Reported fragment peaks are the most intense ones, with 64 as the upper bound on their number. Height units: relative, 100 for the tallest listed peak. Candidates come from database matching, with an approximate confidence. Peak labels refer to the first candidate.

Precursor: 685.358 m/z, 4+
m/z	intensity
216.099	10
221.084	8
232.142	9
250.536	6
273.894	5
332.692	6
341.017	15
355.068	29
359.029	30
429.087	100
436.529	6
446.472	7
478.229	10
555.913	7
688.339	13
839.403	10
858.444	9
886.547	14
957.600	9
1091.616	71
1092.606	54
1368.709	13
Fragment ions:
- 478.229: internal VTNY
- 839.403: b_7
- 858.444: y_14²⁺
- 1091.616: y_9
- 1368.709: y_11
Proposed sequence: LDQYYGVLAFVTNYPNLYDTLKK
Assignment confidence: tentative

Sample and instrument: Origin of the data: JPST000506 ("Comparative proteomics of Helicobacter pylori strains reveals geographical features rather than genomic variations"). Proteins were digested with trypsin.